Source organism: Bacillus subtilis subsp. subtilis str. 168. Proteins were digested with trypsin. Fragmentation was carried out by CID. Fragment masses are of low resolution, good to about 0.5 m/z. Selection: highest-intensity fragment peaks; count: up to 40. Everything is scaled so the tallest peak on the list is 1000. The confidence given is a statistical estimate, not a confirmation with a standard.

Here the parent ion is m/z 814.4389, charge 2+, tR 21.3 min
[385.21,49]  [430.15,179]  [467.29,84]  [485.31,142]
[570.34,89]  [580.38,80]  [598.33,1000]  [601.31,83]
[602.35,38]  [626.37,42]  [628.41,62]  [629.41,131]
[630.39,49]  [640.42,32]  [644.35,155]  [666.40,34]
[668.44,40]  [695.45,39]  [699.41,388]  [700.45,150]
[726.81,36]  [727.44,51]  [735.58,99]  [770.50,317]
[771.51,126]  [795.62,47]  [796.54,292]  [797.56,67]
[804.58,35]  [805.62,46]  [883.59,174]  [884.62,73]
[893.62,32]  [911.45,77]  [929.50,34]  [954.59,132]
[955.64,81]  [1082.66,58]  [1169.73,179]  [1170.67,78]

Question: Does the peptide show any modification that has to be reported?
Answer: None.

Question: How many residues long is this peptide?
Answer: The peptide is 17 residues long.

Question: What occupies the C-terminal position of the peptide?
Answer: R = arginine.

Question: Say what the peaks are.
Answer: 602.35 y5; 699.41 y6 +P; 770.50 y7 +A; 883.59 y8 +L; 954.59 y9 +A; 1082.66 y10 +Q; 1169.73 y11 +S; 735.58 y15++; 929.50 b11; 385.21 y3-NH3; 911.45 b11-H2O; 805.62 prec-H2O++; 700.45 y6 M+1; 771.51 y7 M+1; 884.62 y8 M+1; 955.64 y9 M+1; 1170.67 y11 M+1

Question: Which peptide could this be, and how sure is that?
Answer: SAGGSVSQALAPEAVKR
Estimated confidence: confident
Alternatives: none in contention

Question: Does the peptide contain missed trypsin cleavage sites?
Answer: No cut occurred after K16, so the count is 1.

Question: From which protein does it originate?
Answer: Aspartate-semialdehyde dehydrogenase (asd, Q04797), residues 73 to 89.

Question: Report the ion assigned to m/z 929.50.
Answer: The peak at m/z 929.50 is the ion b11, which here means the first 11 residues (SAGGSVSQALA), charge 1+.